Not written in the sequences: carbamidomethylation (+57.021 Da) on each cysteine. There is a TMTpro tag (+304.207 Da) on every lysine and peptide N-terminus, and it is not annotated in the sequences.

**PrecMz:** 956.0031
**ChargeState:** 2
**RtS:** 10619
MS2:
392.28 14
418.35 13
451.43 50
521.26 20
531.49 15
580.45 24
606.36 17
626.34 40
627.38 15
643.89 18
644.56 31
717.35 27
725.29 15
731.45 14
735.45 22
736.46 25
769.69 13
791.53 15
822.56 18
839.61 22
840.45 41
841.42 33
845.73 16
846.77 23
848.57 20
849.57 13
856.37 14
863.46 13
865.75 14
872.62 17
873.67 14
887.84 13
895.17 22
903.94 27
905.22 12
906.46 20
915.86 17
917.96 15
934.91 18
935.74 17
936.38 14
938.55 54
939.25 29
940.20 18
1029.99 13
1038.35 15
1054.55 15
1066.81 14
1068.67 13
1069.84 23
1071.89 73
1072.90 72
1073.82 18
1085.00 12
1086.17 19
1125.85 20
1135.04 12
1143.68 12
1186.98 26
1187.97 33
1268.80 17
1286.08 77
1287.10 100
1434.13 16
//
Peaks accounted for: y5 626.34, y6 725.29, y7 840.45, b1 418.35, b2 531.49, b3 644.56, b5 845.73, b7 1071.89, b8 1186.98, b9 1286.08, y5 M+1 627.38
Candidates:
* ILLSNILDVM[+15.9949]DEES, almost certain
Molecular formula: C76[13C]7H140N16[15N]2O30S; Matched intensity: 24%; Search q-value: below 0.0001; Protein: Tyrosine-protein kinase BTK (BTK, Q06187); Position in protein: 646-659; Residues the ladder does not order: S4-N5, M10-S14

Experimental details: Biological source: Homo sapiens. The enzyme used for digestion was trypsin. Precursors were fragmented using CID. The fragment scans are low resolution (about ±0.5 m/z).